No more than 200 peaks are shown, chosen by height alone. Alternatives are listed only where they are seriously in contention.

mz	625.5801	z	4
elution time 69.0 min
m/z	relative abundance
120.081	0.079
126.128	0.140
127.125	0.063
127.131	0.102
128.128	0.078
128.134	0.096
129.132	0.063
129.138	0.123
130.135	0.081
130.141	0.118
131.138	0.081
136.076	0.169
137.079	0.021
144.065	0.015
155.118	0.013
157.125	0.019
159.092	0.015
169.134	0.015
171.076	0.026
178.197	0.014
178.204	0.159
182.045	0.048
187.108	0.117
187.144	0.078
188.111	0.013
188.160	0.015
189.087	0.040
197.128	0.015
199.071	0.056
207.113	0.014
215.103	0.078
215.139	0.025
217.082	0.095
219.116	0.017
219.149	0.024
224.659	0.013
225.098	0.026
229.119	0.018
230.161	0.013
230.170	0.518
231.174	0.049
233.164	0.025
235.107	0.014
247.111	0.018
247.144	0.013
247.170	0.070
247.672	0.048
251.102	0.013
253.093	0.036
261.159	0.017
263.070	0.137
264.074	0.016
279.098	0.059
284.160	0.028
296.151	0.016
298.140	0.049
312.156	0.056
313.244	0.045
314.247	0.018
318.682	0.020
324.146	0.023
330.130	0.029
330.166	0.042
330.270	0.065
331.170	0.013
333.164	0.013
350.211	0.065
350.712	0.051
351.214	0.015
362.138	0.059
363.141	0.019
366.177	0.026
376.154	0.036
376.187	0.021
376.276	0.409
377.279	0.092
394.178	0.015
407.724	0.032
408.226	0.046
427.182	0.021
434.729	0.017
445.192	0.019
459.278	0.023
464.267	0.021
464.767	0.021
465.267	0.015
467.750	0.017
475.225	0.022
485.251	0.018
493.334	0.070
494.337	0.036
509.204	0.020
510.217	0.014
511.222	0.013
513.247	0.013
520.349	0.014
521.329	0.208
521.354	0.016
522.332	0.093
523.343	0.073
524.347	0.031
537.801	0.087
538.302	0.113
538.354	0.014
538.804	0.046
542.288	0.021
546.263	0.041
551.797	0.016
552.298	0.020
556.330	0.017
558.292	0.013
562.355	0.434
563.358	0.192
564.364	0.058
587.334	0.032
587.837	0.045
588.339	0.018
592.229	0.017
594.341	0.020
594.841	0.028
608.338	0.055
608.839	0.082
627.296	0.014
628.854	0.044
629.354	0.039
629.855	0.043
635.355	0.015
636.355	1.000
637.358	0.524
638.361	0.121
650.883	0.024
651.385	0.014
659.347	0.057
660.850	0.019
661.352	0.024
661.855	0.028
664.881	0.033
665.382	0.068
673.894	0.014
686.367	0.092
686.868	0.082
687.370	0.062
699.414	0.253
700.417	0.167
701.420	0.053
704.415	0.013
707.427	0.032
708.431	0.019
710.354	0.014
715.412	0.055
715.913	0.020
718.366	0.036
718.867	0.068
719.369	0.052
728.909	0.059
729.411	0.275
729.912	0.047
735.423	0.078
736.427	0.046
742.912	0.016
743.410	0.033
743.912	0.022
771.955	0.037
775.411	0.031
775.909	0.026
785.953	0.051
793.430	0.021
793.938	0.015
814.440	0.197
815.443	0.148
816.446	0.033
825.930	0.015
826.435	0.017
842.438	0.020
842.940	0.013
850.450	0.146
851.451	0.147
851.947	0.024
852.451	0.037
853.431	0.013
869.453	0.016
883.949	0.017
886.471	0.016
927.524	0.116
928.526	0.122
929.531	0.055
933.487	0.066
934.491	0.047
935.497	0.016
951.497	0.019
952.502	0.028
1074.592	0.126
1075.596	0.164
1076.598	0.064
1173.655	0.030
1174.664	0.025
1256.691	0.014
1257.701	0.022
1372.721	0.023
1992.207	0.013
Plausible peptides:
1) K(tmt)YDVDTLDM(ox)VFLDHWK(tmt) - firm
Modified residues: a TMT 6/10/11-plex tag on K1, oxidation on M9 and a TMT 6/10/11-plex tag on K16; Elemental formula: C110[13C]8H177N23[15N]2O32S; Theoretical neutral mass: 2498.2921 Da; Mass error: -0.3 ppm; Explained intensity: 79%; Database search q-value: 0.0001; From protein: Catechol O-methyltransferase (Comt, O88587); Protein's organism: Mus musculus; Precursor neutral mass: 2498.291 Da; Stretches of unproven order: K1-Y2
Assigned peaks: 636.355 [b3]; 637.358 [b3 isotope]; 230.170 [tag ion]; 562.355 [y2]; 376.276 [y1]; 699.414 [y3]; 521.329 [b2]; 814.440 [y4]; 563.358 [y2 isotope]; 136.076 [imm(Y)]; 700.417 [y3 isotope]; 1075.596 [y6 isotope]; 815.443 [y4 isotope]; 851.451 [b5 isotope]; 850.450 [b5]; 126.128 [reporter]; 263.070 [int. DM(ox)]; 1074.592 [y6]; 129.138 [reporter]; 928.526 [y5 isotope]; 638.361 [b3 2nd isotope]; 130.141 [reporter]; 187.108 [int. DV-CO]; 927.524 [y5]; 538.302 [y6²⁺ isotope]; 127.131 [reporter]; 128.134 [reporter]; 217.082 [int. DT]; 522.332 [b2 isotope]; 686.367 [y9-CH4SO²⁺]; 377.279 [y1 isotope]; 537.801 [y6²⁺]; 686.868 [y9-CH4SO²⁺ isotope]; 131.138 [reporter]; 130.135 [reporter]; 120.081 [imm(F)]; 128.128 [reporter]; 215.103 [int. DV]; 187.144 [int. TL-CO]; 735.423 [b4]; 493.334 [a2]; 933.487 [b6-H2O]; 330.270 [a1]; 350.211 [y3²⁺]; 1076.598 [y6 2nd isotope]; 127.125 [reporter]; 129.132 [reporter]; 687.370 [y9-CH4SO²⁺ 2nd isotope]; 279.098 [int. YD]; 362.138 [int. DM(ox)V]; 564.364 [y2 2nd isotope]; 312.156 [int. DTL-H2O]; 199.071 [int. DT-H2O]; 929.531 [y5 2nd isotope]; 701.420 [y3 2nd isotope]; 350.712 [y3²⁺ isotope]; 231.174 [tag ion isotope]; 934.491 [b6-H2O isotope]; 538.804 [y6²⁺ 2nd isotope]; 736.427 [b4 isotope]; 587.837 [y7²⁺ isotope]; 628.854 [y8-CH4SO²⁺]; 629.855 [y8-CH4SO²⁺ 2nd isotope]; 330.166 [int. DTL]; 189.087 [int. DT-CO]; 629.354 [y8-CH4SO²⁺ isotope]; 852.451 [b5 2nd isotope]; 376.154 [int. LDM(ox)]; 253.093 [int. DH]; 494.337 [a2 isotope]; 718.366 [y9²⁺]; 816.446 [y4 2nd isotope]; 707.427 [a4]; 407.724 [y4²⁺]; 587.334 [y7²⁺]; 1173.655 [y7]; 330.130 [int. DVD]; 661.855 [y8²⁺ 2nd isotope]; 225.098 [int. DH-CO]; 366.177 [int. LDH]; 215.139 [int. TL]; 1174.664 [y7 isotope]; 233.164 [int. FL-CO]; 219.149 [int. VF-CO]; 661.352 [y8²⁺ isotope]; 324.146 [int. HW]; 475.225 [int. LDM(ox)V]; 376.187 [int. FLD]; 137.079 [imm(Y) isotope]; 464.267 [y5²⁺]; 464.767 [y5²⁺ isotope]; 509.204 [int. DM(ox)VF]; 318.682 [b3²⁺]; 708.431 [a4 isotope]; 445.192 [int. DTLD]; 660.850 [y8²⁺]; 363.141 [int. DM(ox)V isotope]; 951.497 [b6]; 247.111 [int. M(ox)V]; 588.339 [y7²⁺ 2nd isotope]; 229.119 [int. LD]; 219.116 [int. M(ox)V-CO]; 261.159 [int. FL]; 296.151 [int. HW-CO]; 935.497 [b6-H2O 2nd isotope]; 264.074 [int. DM(ox) isotope]; 197.128 [int. TL-H2O]; 159.092 [imm(W)]; 465.267 [y5²⁺ 2nd isotope]; 394.178 [int. M(ox)VF]; 351.214 [y3²⁺ 2nd isotope]; 1256.691 [y8-CH4SO]; 247.144 [int. VF]; 331.170 [int. DTL isotope]; 188.111 [int. DV-CO isotope]; 251.102 [int. YD-CO]; 513.247 [int. FLDH]

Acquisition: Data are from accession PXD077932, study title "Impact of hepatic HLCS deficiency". Material from Mus musculus was analysed. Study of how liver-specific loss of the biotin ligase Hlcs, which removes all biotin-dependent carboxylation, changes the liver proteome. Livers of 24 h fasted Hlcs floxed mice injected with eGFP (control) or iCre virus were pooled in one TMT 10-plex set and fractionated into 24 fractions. Sample conditions: run type: fraction series; material: liver; genotype: Hlcs floxed; time: 24 h fasted; tmt mix: eGFP-injected control and iCre-injected Hlcs liver knockout; fraction: 5. The enzyme used for digestion was trypsin. Instrument: Orbitrap Fusion Lumos; fragmentation: HCD.